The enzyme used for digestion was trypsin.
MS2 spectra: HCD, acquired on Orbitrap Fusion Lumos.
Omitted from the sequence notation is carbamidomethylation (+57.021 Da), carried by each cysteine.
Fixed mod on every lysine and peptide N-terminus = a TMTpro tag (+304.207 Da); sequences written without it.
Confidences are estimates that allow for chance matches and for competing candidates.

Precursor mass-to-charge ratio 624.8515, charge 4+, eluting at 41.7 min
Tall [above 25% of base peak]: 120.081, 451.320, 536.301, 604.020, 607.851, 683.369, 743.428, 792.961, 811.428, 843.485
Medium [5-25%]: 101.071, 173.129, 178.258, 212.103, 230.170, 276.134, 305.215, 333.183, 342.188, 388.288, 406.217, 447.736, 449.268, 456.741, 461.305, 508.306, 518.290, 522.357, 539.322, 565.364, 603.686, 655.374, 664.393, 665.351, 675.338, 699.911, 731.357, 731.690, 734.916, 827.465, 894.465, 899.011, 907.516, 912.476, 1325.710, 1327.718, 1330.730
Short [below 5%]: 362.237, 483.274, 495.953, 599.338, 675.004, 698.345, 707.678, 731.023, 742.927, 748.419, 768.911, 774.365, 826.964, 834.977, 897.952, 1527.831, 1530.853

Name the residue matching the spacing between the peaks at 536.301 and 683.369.
The match is phenylalanine (F): gap 147.068, residue mass 147.068.

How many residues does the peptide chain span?
Number of residues: 17.

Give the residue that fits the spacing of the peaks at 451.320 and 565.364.
They sit 114.044 apart, and that matches asparagine (N) (residue mass 114.043).

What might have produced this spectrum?
GSSFQTVSALHRENLNK 99%

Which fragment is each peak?
Imm-Q = 101.071, Imm-F = 120.081, FQ internal = 276.134, cleaved tag = 305.215, b1 = 362.237, b2 = 449.268, y1 = 451.320, y10 3+ = 495.953, a3 = 508.306, b3-H2O = 518.290, b3 = 536.301, y6 2+ = 539.322, y2 = 565.364, y7-NH3 2+ = 599.338, y7 2+ = 607.851, a4 = 655.374, y8 2+ = 664.393, b4 = 683.369, y9 2+ = 699.911, y10-NH3 2+ = 734.916, y10 2+ = 743.428, y11 2+ = 792.961, b5 = 811.428, y12-NH3 2+ = 834.977, y12 2+ = 843.485, b6-H2O = 894.465, y13 2+ = 907.516, b6 = 912.476

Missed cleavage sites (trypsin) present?
1 missed, following R12.

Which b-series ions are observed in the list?
b1, b2, b3, b4, b5 and b6.

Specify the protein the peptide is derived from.
Myosin-6 (Myh6, Q02566), residues 643 to 659; number of other genes with the same peptide: 1.